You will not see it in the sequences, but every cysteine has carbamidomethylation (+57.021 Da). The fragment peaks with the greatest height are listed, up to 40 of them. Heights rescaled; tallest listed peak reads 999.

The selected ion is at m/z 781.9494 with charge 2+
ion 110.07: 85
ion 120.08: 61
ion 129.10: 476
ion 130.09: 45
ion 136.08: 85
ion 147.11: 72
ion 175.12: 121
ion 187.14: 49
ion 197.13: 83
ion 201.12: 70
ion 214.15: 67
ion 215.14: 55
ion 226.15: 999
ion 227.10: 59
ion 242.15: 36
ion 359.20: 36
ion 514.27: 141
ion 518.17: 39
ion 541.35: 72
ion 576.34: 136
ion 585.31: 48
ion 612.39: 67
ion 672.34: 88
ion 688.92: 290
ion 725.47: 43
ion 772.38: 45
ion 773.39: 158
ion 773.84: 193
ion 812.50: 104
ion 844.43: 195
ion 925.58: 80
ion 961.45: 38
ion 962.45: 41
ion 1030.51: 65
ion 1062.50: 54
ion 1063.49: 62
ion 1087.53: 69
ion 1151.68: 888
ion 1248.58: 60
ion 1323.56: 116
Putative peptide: GEPKPELSLAPVAVR
Chance of being right: 99%
Molecular formula: C70H119N19O21
Error: +0.9 ppm
Matched intensity: 33%
Bonds covered: 8 of 14
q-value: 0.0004
Neutral mass: 1561.884 Da
Annotation:
ion 110.07: 85 [?]
ion 120.08: 61 [?]
ion 129.10: 476 [?]
ion 130.09: 45 [?]
ion 136.08: 85 [?]
ion 147.11: 72 [?]
ion 175.12: 121 [y1]
ion 187.14: 49 [?]
ion 197.13: 83 [?]
ion 201.12: 70 [?]
ion 214.15: 67 [?]
ion 215.14: 55 [?]
ion 226.15: 999 [?]
ion 227.10: 59 [?]
ion 242.15: 36 [?]
ion 359.20: 36 [?]
ion 514.27: 141 [?]
ion 518.17: 39 [?]
ion 541.35: 72 [y5]
ion 576.34: 136 [y11^2]
ion 585.31: 48 [?]
ion 612.39: 67 [y6]
ion 672.34: 88 [?]
ion 688.92: 290 [y13^2]
ion 725.47: 43 [y7]
ion 772.38: 45 [?]
ion 773.39: 158 [?]
ion 773.84: 193 [?]
ion 812.50: 104 [y8]
ion 844.43: 195 [?]
ion 925.58: 80 [y9]
ion 961.45: 38 [?]
ion 962.45: 41 [?]
ion 1030.51: 65 [?]
ion 1062.50: 54 [?]
ion 1063.49: 62 [?]
ion 1087.53: 69 [?]
ion 1151.68: 888 [y11]
ion 1248.58: 60 [?]
ion 1323.56: 116 [?]

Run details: The proteins were cleaved with trypsin.